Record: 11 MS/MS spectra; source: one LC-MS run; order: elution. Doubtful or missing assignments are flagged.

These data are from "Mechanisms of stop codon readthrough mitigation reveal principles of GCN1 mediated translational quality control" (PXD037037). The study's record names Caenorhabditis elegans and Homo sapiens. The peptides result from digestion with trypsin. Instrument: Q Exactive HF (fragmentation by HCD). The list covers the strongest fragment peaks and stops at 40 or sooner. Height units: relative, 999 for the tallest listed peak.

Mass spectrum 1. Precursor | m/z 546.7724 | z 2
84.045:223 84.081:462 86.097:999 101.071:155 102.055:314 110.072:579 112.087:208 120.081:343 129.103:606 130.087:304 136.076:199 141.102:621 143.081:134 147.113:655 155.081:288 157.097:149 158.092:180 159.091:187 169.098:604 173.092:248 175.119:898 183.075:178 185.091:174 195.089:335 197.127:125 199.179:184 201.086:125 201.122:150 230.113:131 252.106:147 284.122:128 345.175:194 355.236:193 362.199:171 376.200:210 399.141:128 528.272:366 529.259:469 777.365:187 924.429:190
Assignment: PAFGDAATGSAK
Estimated confidence: fair
Alternatives: nothing close
Ion assignments: 120.081: immonium F | 130.087: y1-NH3 | 141.102: a2 | 147.113: y1 | 169.098: b2 | 201.122: y2-NH3 | 230.113: internal-ATG | 345.175: y4-NH3 | 362.199: y4 | 777.365: y9 | 924.429: y10

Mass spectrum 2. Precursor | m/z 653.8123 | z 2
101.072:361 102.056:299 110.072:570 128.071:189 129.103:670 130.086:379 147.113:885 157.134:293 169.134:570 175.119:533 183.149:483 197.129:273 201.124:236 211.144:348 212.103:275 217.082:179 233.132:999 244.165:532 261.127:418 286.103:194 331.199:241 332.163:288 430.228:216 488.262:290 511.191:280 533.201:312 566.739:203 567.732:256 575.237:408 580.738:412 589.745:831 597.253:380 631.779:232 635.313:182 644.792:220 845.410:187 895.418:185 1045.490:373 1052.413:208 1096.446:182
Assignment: M(ox)LAETHFESPK selected as M+1
Estimated confidence: firm
Alternatives: nothing close
Ion assignments: 102.056: immonium E | 110.072: immonium H | 129.103: y1-H2O | 130.086: y1-NH3 | 147.113: y1 | 197.129: b2-CH4SO | 233.132: a2 | 244.165: y2 | 261.127: b2 | 331.199: y3 | 332.163: b3 | 635.313: b6-CH4SO | 644.792: precursor-NH3^2+ | 845.410: y7 | 1045.490: y9

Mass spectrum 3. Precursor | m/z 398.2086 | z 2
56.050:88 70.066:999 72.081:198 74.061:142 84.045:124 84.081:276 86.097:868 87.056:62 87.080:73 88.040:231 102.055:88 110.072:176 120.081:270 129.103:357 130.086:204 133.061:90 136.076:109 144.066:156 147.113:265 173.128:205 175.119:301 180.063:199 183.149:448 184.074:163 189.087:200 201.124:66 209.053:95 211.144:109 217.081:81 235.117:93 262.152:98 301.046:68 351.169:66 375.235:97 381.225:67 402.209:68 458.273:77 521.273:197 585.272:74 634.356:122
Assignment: not identified

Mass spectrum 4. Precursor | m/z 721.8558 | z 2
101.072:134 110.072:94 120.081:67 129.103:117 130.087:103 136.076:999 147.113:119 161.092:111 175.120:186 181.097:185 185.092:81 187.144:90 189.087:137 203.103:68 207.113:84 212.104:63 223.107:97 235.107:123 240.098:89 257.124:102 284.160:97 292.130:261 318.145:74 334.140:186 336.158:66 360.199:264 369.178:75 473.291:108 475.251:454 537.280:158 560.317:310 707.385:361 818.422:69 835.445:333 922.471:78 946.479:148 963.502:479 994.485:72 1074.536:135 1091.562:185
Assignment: MTSTVQSVQTFGR selected as M+1
Estimated confidence: speculative
Alternatives: M(ox)DRQMFLATWK - speculative
The fragments do not clearly separate these candidates.
Ion assignments for the leading candidate: 101.072: immonium Q | 120.081: immonium F | 175.120: y1 | 292.130: a3 | 707.385: y6 | 922.471: y8

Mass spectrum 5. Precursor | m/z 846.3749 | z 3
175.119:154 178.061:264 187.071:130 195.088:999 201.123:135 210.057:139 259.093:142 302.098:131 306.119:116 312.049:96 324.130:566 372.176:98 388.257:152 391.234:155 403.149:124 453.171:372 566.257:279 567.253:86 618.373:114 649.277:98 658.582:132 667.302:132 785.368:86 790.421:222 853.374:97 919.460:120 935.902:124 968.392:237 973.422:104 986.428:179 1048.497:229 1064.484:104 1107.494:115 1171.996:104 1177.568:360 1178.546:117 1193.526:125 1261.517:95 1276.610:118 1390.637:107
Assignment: no confident match

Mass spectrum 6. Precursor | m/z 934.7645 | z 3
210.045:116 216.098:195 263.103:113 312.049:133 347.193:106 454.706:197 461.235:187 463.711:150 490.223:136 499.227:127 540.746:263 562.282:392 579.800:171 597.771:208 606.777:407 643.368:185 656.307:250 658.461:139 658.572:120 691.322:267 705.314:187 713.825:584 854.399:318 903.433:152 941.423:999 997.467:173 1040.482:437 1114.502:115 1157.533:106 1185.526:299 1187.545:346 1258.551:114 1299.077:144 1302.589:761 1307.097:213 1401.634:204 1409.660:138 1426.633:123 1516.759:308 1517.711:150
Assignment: STPPREGC(cam)QTATNVDFVSYETNAEK selected as M+1
Estimated confidence: firm
Alternatives: nothing close
Ion assignments: 216.098: internal-TN | 263.103: internal-DF | 347.193: y3 | 461.235: y4 | 562.282: y5 | 691.322: y6 | 854.399: y7 | 941.423: y8 | 1040.482: y9 | 1114.502: b10 | 1157.533: a11 | 1185.526: b11 | 1187.545: y10 | 1258.551: y22^2+ | 1302.589: y11 | 1307.097: y23^2+ | 1401.634: y12

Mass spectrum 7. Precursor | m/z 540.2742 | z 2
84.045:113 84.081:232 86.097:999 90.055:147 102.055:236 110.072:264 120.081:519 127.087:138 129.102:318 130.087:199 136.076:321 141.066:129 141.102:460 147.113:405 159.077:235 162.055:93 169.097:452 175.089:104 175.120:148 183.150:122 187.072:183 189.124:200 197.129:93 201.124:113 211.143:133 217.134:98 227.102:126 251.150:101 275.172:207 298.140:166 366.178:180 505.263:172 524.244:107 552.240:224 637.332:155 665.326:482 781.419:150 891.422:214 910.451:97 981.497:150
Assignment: GELDHLPEVA
Estimated confidence: firm
Alternatives: nothing close
Precursor mass error: +4.0 ppm
Ion assignments: 84.045: immonium E-H2O | 86.097: immonium L/I | 90.055: y1 | 102.055: immonium E | 110.072: immonium H | 159.077: a2 | 187.072: b2 | 189.124: y2 | 366.178: internal-LDH | 524.244: a5 | 552.240: b5 | 637.332: a6 | 665.326: b6 | 891.422: b8

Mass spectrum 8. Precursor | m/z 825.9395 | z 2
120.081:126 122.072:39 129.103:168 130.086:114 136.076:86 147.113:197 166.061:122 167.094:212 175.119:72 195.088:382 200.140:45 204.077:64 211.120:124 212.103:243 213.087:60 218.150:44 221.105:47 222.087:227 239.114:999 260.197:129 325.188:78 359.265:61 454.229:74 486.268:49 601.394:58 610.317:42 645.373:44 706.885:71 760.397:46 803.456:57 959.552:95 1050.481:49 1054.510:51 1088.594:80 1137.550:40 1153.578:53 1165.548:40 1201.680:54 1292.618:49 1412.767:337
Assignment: THPNIEGVSN(deam)LEVIK
Estimated confidence: firm
Alternatives: nothing close
Precursor mass error: +1.2 ppm
Ion assignments: 129.103: y1-H2O | 130.086: y1-NH3 | 147.113: y1 | 211.120: a2 | 212.103: internal-PN | 221.105: b2-H2O | 239.114: b2 | 260.197: y2 | 325.188: internal-PNI | 359.265: y3 | 454.229: internal-PNIE | 601.394: y5 | 610.317: internal-PNIEGV | 706.885: y13^2+ | 803.456: y7 | 959.552: y9 | 1050.481: b10 | 1088.594: y10 | 1201.680: y11 | 1292.618: b12 | 1412.767: y13

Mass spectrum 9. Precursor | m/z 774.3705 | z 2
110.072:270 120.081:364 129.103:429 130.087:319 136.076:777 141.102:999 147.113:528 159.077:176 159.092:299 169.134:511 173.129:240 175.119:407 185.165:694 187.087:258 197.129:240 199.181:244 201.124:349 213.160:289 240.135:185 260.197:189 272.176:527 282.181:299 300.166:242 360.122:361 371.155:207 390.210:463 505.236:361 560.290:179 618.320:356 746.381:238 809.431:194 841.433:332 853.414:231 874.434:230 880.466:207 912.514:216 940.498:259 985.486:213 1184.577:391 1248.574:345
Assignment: not identified

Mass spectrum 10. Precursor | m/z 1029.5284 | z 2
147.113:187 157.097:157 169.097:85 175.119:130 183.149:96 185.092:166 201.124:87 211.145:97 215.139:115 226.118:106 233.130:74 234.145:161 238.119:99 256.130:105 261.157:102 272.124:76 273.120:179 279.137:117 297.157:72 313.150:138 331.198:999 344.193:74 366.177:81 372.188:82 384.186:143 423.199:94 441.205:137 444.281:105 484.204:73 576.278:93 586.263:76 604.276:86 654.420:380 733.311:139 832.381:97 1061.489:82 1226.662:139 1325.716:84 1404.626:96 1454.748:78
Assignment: TGNVLSYTNVDTLVM(ox)ATNK selected as M+1
Estimated confidence: tentative
Alternatives: nothing close
Ion assignments: 147.113: y1 | 261.157: y2 | 273.120: b3 | 344.193: y3-H2O | 372.188: b4

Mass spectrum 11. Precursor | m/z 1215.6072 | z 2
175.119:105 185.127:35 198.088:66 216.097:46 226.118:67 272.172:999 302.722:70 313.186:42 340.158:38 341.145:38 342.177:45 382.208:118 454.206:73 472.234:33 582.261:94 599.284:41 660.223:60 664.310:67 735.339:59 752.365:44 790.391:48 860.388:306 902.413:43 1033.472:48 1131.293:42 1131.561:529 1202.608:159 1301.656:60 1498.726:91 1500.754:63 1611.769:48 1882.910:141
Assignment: AIQSFPQNNQVAPPFQQFDPR selected as M+1
Estimated confidence: good
Alternatives: nothing close
Ion assignments: 175.119: y1 | 185.127: b2 | 198.088: internal-QS-H2O | 216.097: internal-QS | 226.118: internal-PQ | 272.172: y2 | 313.186: b3 | 342.177: internal-NQV | 382.208: b4-H2O | 454.206: internal-PQNN | 582.261: internal-PQNNQ | 790.391: y6 | 1131.561: y9 | 1202.608: y10 | 1301.656: y11 | 1882.910: y16